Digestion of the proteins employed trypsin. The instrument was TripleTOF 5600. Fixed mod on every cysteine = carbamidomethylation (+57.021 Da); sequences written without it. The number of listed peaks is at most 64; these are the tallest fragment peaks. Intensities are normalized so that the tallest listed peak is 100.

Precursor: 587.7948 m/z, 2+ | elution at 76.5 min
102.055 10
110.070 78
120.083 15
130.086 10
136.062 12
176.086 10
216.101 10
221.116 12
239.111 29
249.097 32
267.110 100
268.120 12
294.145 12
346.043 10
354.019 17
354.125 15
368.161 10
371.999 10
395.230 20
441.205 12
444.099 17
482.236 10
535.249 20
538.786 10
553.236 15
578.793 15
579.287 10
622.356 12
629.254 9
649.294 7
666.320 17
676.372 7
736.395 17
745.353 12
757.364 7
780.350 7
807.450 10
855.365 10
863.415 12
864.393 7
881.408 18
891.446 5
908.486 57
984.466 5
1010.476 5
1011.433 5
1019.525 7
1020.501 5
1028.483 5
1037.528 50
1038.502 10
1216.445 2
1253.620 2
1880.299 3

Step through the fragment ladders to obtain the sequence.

The precursor m/z of 587.7948 at charge 2+ translates to a neutral mass of 1173.575 Da.

Here is the y series, read from the C-terminus and starting from water plus a proton (19.018):
y 395.230: +376.212 = an unresolved gap
y 622.356: +227.126 = possibly A + R, or L/I + N, or Q + V
y 736.395: +114.039 = N
y 908.486: +172.091 = possibly A + T
y 1037.528: +129.042 = E
From the last y ion to the intact peptide (MH+): 137.05 = H

From a start of one proton (1.007), the b ions read from the N-terminal end:
b2 267.110: +266.103 = possibly E + H
b3 368.161: +101.051 = T
b5 553.236: +185.075 = possibly A + N, or G + Q
b6 666.320: +113.084 = L/I
b8 881.408: +215.088 = possibly N + T, or Q + S
b9 1028.483: +147.075 = F
Last b ion to MH+ minus water: 128.09 = K

Across the two ladders, b 368.161 to the complement of y 736.395: 71.03 = A
Across the two ladders, b 666.320 to the complement of y 395.230: 114.04 = N
Across the two ladders, b 881.408 to the complement of y 395.230: 101.05 = T

HETANINTFK matches; calculated mass 1173.578 Da. Note that the steps do not separate L from I.

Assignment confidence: 0.99
Matched peaks:
* 267.11 = b2
* 110.07 = imm H
* 908.49 = y8
* 1037.53 = y9
* 249.10 = b2-H2O
* 239.11 = a2
* 395.23 = y3
* 881.41 = b8
* 666.32 = b6
* 736.40 = y6
* 120.08 = imm F
* 553.24 = b5
* 578.79 = parent-H2O^2
* 268.12 = b5-H2O^2
* 441.21 = b8^2
* 622.36 = y5
* 102.06 = imm E
* 130.09 = y1-NH3
* 368.16 = b3
* 579.29 = parent-NH3^2
* 864.39 = b8-NH3
* 649.29 = b6-NH3
* 1019.53 = y9-H2O
* 1010.48 = b9-H2O
* 1020.50 = y9-NH3
* 1028.48 = b9